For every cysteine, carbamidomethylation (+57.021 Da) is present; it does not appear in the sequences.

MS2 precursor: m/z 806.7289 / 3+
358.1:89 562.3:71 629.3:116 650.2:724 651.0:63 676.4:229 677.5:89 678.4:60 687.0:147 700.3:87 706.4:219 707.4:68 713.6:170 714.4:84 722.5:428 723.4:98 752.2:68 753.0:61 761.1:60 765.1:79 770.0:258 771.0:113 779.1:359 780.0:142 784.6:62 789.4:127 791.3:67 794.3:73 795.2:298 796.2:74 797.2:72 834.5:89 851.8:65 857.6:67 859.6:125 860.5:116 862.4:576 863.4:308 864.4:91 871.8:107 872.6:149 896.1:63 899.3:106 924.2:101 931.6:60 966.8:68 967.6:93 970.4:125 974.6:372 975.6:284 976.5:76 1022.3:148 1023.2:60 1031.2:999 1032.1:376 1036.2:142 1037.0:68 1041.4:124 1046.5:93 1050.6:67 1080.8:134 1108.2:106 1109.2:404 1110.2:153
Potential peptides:
1) NSGVLTEVDRWDAIWNDVGSGK, 0.99
PTMs: none
Mass error: +1.5 ppm
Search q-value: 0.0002
Organism: Ceratopteris richardii
Neutral mass: 2417.165 Da
Order taken from the database: N1-S2, V8-W11, D17-V18, G19-S20, G21-K22
Explained peaks:
| m/z | ion |
|---|---|
| 1031.2 | y18++ |
| 650.2 | y17+++ |
| 862.4 | y8 |
| 722.5 | b13++ |
| 1109.2 | y20++ |
| 974.6 | y17++ |
| 779.1 | b14++ |
| 863.4 | y8 M+1 |
| 770.0 | b14-H2O++ |
| 676.4 | y7 |
| 713.6 | b13-H2O++ |
| 687.0 | b12++ |
| 1036.2 | b18++ |
| 1080.8 | y19++ |
| 859.6 | y15++ |
| 629.3 | b11++ |
| 1108.2 | b20++ |
| 924.2 | y16++ |
| 1046.5 | y10 |
| 358.1 | b4 |
| 677.5 | y7 M+1 |
| 562.3 | y6 |

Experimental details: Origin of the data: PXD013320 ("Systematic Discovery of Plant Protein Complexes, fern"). Organism(s): Ceratopteris richardii. The sample: run type: fraction series; material: frond extract; extract: native extract, size exclusion chromatography. The digesting enzyme was trypsin. Mass spectrometer: Orbitrap Fusion. The fragment scans are low resolution (about ±0.5 m/z).